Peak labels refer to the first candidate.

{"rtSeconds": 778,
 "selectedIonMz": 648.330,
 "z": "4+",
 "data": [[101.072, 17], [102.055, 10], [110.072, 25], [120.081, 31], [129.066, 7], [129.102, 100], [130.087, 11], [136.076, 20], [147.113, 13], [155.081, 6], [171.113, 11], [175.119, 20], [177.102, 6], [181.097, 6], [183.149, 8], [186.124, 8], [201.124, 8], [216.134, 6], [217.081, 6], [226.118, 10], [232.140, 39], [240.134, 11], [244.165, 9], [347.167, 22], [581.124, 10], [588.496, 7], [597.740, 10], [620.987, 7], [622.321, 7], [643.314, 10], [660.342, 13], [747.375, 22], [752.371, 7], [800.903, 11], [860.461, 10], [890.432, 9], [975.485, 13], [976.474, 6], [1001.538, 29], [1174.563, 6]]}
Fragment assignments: 175.119 [y1 +R] | 232.140 [y2 +G] | 347.167 [y3 +N(+0.98)] | 660.342 [y6 +GQK] | 747.375 [y7 +S] | 860.461 [y8 +I] | 975.485 [y9 +D] | 216.134 [b2 +KS] | 643.314 [y6-NH3] | 101.072 [imm Q] | 102.055 [imm E] | 120.081 [imm F]
What it could be:
1. KSEKPLENGTGFQAQDISGQKN(+0.98)GR	0.90
Chemical formula: C108H176N34O40; Monoisotopic mass: 2589.2783 Da; Backbone bonds with an ion: 8 of 23; Taxon: Homo sapiens; Precursor neutral mass: 2589.291 Da; Stretches of unproven order: K1-S2, E3-Q15, G19-K21

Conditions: The sample material stems from Homo sapiens. Sample conditions: material: peripheral blood mononuclear cells; treatment: inflammatory stimulation; extract: nuclear proteins; method: Q Exactive LC-MS/MS. The sample was digested using trypsin. Peptide fragmentation: HCD.